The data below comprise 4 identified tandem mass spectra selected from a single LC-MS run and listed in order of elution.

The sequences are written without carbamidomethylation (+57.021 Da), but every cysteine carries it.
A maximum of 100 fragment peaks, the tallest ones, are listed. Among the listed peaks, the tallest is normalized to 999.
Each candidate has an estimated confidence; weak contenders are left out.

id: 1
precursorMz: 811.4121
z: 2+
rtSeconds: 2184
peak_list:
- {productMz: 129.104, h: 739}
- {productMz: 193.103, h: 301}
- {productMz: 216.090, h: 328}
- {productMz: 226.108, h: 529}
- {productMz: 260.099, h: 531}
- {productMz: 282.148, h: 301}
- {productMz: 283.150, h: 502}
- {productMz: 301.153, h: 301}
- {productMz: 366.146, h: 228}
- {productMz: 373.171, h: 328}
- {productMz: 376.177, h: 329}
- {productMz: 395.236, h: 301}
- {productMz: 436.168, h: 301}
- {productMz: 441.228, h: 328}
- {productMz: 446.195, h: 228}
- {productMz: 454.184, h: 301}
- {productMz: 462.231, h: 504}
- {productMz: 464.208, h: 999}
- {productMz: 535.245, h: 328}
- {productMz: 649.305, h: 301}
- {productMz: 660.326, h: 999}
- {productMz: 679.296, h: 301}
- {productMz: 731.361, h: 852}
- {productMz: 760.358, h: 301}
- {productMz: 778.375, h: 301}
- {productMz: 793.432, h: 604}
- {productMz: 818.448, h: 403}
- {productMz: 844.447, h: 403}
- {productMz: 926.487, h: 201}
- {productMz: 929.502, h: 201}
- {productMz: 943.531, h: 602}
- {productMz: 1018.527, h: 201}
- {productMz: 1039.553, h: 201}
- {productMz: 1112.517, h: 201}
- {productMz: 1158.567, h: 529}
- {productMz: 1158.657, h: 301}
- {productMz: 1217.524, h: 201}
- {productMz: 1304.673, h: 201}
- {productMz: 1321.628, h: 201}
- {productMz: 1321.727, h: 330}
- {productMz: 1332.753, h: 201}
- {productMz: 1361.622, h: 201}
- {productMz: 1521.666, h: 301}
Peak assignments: 376.177 = y3 +DNK, 660.326 = y6 +NGL, 731.361 = y7 +A, 844.447 = y8 +L, 943.531 = y9 +V, 301.153 = b3 +DGK, 464.208 = b4 +Y, 679.296 = b6 +SQ, 778.375 = b7 +V, 926.487 = y9-NH3, 1304.673 = y12-NH3, 446.195 = b4-H2O, 760.358 = b7-H2O
Best match: DGKYSQVLANGLDNK
Conf.: 99%
PTMs: none | Molecular formula: C69H112N20O25 | Explained intensity: 37% | Backbone bonds with an ion: 7 of 14 | Residues the ladder does not order: D1-K3, S5-Q6, N10-L12, D13-K15

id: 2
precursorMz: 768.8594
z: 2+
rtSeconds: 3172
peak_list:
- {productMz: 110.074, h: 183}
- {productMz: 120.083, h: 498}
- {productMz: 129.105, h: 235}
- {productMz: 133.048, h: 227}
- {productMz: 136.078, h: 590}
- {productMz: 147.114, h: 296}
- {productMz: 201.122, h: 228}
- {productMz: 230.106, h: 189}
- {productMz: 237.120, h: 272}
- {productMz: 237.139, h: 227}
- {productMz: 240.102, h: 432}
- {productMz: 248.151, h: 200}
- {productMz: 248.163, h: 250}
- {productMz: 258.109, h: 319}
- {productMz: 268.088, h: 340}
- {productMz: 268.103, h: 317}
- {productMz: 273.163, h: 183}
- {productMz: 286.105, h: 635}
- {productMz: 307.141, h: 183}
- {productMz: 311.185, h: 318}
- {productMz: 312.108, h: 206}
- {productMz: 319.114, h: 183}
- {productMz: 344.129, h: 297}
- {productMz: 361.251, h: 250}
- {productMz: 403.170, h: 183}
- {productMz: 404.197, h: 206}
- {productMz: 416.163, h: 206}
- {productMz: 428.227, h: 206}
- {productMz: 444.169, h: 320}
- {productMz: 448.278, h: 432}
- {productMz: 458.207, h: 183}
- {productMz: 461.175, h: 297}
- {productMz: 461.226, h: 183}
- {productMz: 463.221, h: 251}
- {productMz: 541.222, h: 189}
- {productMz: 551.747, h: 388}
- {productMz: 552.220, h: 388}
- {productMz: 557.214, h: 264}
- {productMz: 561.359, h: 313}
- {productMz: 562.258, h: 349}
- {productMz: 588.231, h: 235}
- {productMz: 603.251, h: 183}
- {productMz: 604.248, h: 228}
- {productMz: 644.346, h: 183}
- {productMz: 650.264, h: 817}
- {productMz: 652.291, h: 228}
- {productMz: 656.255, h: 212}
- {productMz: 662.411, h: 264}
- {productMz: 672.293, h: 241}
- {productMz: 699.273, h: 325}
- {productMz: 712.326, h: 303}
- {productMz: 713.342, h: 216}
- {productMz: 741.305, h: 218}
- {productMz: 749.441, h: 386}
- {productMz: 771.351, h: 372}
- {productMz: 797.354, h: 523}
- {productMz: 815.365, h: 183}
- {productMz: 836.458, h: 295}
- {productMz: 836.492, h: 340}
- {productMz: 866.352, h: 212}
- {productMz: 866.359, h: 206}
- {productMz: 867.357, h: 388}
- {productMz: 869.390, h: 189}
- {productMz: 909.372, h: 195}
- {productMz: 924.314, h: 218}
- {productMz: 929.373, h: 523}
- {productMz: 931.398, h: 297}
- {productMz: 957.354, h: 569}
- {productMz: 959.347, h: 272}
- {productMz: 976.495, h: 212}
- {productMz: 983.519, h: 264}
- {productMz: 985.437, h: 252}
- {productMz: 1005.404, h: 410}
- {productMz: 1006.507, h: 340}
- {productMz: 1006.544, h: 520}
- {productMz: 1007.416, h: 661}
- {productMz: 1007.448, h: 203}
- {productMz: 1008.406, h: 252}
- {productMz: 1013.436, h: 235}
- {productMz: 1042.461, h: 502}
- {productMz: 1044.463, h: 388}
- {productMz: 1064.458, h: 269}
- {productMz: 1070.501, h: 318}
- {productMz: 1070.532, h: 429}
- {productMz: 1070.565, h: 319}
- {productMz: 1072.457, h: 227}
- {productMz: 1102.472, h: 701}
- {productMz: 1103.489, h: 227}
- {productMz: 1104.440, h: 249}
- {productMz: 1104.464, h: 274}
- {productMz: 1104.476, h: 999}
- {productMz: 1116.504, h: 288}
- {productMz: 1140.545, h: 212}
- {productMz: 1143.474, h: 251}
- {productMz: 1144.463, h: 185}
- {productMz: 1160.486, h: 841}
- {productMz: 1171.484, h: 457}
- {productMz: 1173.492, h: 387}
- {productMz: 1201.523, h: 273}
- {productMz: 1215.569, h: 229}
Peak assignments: 147.114 = y1 +K, 248.163 = y2 +T, 361.251 = y3 +L, 448.278 = y4 +S, 561.359 = y5 +L, 662.411 = y6 +T, 749.441 = y7 +S, 836.458 = y8 +S, 983.519 = y9 +M(ox), 1070.532 = y10 +S, 1006.544 = y10-CH4SO, 1215.569 = y11-H2O, 286.105 = b3-H2O, 136.078 = immonium Y
Best match: DSTYSM(ox)SSTLSLTK
Conf.: 90%
PTMs: oxidation on M6 | Molecular formula: C63H105N15O27S | Explained intensity: 16% | Backbone bonds with an ion: 10 of 13 | Residues the ladder does not order: D1-Y4

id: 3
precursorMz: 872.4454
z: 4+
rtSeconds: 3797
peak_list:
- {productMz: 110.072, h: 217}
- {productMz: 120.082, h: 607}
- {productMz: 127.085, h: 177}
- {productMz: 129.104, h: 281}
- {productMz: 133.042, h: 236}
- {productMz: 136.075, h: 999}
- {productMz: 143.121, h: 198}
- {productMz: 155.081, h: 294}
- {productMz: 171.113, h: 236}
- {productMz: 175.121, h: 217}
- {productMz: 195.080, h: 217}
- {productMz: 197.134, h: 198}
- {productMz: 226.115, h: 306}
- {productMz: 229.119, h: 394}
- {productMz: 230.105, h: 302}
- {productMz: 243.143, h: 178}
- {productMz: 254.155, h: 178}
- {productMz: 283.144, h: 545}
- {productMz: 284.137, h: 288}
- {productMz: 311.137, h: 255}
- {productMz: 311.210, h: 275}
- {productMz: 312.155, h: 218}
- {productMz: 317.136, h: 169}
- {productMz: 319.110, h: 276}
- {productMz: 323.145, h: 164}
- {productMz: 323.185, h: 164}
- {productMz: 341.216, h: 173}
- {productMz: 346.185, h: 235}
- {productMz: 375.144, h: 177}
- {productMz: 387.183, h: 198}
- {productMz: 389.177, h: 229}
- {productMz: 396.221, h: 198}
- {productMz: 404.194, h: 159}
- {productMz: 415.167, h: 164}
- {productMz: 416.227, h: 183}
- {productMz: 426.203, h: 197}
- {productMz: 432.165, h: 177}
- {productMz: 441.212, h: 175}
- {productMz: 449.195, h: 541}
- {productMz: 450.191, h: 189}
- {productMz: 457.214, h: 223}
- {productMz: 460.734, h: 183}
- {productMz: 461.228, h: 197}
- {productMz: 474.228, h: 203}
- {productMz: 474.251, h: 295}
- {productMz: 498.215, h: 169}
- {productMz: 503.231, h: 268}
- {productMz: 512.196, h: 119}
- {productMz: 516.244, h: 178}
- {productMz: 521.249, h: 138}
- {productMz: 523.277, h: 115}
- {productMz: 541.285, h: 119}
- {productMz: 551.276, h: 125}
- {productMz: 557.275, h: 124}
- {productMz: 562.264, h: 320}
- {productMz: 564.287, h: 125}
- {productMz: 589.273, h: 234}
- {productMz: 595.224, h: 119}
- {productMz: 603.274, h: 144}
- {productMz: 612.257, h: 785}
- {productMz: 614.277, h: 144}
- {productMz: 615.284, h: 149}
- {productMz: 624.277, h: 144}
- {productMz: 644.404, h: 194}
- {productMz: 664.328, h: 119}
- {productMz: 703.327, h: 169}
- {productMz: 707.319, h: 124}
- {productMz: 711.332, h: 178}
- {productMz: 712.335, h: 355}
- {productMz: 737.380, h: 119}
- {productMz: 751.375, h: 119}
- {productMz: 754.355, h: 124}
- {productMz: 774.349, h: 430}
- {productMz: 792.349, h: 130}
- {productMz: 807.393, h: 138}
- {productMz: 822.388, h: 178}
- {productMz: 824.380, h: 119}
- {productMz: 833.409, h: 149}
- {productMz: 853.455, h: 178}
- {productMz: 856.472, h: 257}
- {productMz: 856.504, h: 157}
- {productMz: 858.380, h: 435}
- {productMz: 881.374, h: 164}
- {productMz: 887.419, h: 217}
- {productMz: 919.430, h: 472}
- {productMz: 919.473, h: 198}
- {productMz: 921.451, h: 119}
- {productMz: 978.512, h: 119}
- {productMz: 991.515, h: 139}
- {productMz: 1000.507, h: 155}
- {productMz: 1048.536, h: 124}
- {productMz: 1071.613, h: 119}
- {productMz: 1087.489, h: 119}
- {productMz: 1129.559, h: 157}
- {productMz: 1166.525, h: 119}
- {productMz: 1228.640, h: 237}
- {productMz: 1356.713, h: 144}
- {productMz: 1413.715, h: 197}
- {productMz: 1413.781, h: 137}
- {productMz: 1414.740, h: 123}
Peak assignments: 175.121 = y1 +R, 346.185 = y3 +GN, 474.251 = y4 +Q, 589.273 = y5 +D, 774.349 = y7 +AN, 887.419 = y8 +I, 1000.507 = y9 +I, 1129.559 = y10 +E, 1228.640 = y11 +V, 1356.713 = y12 +K, 991.515 = y18^2, 155.081 = b2 +GP, 226.115 = b3 +A, 396.221 = b5 +IG, 457.214 = y4-NH3, 978.512 = b11-H2O, 127.085 = a2, 323.145 = int QHG, 323.185 = int HGK, 110.072 = immonium H, 120.082 = immonium F, 133.042 = immonium C(cam), 136.075 = immonium Y
Best match: GPAIGIDLGTTYSCVGVFQHGKVEIIANDQGNR
Conf.: 90%
PTMs: only the fixed ones | Molecular formula: C151H240N44O49S | Explained intensity: 28% | Backbone bonds with an ion: 14 of 32 | Residues the ladder does not order: G1-P2, I4-G5, I6-V15, G16-G21, A27-N28, G31-N32

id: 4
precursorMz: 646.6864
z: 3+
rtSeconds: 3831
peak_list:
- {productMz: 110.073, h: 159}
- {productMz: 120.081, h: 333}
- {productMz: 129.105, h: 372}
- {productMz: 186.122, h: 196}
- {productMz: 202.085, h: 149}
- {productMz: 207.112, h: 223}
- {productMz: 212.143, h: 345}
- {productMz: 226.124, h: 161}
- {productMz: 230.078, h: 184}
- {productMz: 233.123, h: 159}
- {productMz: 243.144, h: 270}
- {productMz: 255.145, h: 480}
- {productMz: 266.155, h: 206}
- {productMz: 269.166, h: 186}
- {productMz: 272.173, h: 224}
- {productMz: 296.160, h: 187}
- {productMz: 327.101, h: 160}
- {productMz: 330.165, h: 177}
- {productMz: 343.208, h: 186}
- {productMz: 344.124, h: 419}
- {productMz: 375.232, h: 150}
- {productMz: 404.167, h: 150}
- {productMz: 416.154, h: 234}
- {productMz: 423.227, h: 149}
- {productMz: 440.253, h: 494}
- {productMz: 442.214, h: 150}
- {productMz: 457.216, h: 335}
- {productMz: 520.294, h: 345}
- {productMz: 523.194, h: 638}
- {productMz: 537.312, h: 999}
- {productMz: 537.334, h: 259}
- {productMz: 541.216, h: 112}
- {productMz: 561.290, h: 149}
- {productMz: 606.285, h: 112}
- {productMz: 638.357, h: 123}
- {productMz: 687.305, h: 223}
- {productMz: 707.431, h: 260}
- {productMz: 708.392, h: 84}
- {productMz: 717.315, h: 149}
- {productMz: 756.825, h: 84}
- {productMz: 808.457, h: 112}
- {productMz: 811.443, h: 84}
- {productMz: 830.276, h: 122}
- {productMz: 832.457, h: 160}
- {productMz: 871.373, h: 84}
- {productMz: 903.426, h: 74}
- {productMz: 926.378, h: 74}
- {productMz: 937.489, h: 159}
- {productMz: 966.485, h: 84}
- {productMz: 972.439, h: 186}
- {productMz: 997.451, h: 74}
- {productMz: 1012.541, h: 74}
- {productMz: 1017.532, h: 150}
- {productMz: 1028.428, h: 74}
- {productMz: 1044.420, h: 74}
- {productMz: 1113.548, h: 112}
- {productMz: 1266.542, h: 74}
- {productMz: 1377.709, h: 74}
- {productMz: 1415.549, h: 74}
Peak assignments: 272.173 = y2 +PR, 343.208 = y3 +A, 440.253 = y4 +P, 537.312 = y5 +P, 707.431 = y7 +GI, 808.457 = y8 +T, 230.078 = b2 +DN, 344.124 = b3 +N, 255.145 = y2-NH3, 423.227 = y4-NH3, 520.294 = y5-NH3, 1113.548 = b10-NH3, 202.085 = a2, 330.165 = int DLT, 120.081 = immonium F
Best match: DNNLLGKFDLTGIPPAPR
Conf.: 90%
PTMs: none | Molecular formula: C87H140N24O26 | Explained intensity: 39% | Backbone bonds with an ion: 8 of 17 | Residues the ladder does not order: D1-N2, L4-L10, G12-I13, P17-R18

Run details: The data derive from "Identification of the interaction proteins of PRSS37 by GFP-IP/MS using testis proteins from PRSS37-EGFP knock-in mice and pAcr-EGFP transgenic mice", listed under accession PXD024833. The sample material stems from Mus musculus. The study seeks interaction partners of the testis serine protease PRSS37. GFP immunoprecipitations from testis lysates of PRSS37-EGFP knock-in heterozygous mice (three) were compared with those from pAcr-EGFP transgenic mice (three), which served as negative controls for nonspecific binding to anti-GFP beads. The sample: material: testis; genotype: pAcr-EGFP transgenic; extract: anti-GFP immunoprecipitation. The peptides result from digestion with trypsin. Instrument = TripleTOF 5600.